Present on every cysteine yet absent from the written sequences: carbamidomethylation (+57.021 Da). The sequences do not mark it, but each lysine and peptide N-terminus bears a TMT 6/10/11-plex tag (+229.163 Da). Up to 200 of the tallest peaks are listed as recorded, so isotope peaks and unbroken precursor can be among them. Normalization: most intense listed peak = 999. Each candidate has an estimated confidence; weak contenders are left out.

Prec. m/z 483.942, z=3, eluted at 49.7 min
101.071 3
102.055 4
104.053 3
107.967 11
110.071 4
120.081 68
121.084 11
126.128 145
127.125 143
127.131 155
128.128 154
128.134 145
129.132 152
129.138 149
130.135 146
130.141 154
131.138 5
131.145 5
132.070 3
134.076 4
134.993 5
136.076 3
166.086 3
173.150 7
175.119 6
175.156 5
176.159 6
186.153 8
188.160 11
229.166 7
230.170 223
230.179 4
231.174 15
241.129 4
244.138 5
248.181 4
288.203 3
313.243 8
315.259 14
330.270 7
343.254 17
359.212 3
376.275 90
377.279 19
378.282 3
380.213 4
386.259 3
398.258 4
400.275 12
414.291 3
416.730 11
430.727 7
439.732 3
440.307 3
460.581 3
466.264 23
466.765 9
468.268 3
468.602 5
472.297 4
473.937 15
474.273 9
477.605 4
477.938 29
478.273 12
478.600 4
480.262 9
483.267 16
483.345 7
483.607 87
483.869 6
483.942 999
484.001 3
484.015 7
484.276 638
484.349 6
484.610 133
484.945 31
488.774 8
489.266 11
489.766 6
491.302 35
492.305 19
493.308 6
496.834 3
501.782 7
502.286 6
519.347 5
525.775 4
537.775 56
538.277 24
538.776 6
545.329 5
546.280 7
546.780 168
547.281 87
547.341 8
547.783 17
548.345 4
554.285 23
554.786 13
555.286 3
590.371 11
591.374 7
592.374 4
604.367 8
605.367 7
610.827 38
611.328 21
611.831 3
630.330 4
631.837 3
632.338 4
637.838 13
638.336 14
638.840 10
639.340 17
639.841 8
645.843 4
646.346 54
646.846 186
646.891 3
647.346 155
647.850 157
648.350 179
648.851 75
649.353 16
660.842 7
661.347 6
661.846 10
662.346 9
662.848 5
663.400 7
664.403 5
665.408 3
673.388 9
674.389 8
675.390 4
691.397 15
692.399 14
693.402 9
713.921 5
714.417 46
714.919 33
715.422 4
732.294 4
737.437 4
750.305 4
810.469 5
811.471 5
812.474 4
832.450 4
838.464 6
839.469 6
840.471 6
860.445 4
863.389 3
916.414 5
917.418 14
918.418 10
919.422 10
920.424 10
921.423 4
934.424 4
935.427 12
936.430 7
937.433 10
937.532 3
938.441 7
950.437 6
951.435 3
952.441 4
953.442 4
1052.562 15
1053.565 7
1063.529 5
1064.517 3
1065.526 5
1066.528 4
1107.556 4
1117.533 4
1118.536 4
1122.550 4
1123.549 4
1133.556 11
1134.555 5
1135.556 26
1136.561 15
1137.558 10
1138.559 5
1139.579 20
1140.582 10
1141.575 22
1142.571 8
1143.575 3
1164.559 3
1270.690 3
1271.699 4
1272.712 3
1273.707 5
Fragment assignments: 376.275 [y1 +K], 380.213 [y4++ +FVD(na)], 525.775 [y7++ +FGS], 1107.556 [y8 +G], 554.285 [y8++], 343.254 [b1 +L], 400.275 [b2 +G], 547.341 [b3 +F], 604.367 [b4 +G], 691.397 [b5 +S], 838.464 [b6 +F], 937.532 [b7 +V], 673.388 [b5-H2O], 315.259 [a1], 519.347 [a3], 663.400 [a5], 810.469 [a6], 477.938 [parent-H2O+++], 483.942 [parent+++], 120.081 [F immonium], 230.170 [tag ion], 126.128 [reporter ion], 127.125 [reporter ion], 127.131 [reporter ion], 128.128 [reporter ion], 128.134 [reporter ion], 129.132 [reporter ion], 129.138 [reporter ion], 130.135 [reporter ion], 130.141 [reporter ion], 131.138 [reporter ion], 131.145 [reporter ion], 121.084 [F immonium M+1], 231.174 [tag ion M+1], 377.279 [y1 M+1], 378.282 [y1 M+2], 478.273 [parent-H2O+++ M+1], 484.276 [parent+++ M+1], 484.610 [parent+++ M+2], 484.945 [parent+++ M+3], 548.345 [b3 M+1], 554.786 [y8++ M+1], 555.286 [y8++ M+2], 664.403 [a5 M+1], 665.408 [a5 M+2], 692.399 [b5 M+1], 693.402 [b5 M+2], 811.471 [a6 M+1], 812.474 [a6 M+2], 839.469 [b6 M+1], 840.471 [b6 M+2]
Top hit: LGFGSFVDK with a sodium ion in place of a proton (+21.982 Da) (unlocalised)
Confidence: 70%
Could also be: nothing close
Neutral mass: 1448.804 Da

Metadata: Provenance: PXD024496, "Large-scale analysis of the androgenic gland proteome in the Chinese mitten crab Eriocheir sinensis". Species: Eriocheir sinensis. Recorded for this sample: material: androgenic gland. Proteins were proteolysed with trypsin. Spectra were recorded on Q Exactive HF using HCD fragmentation.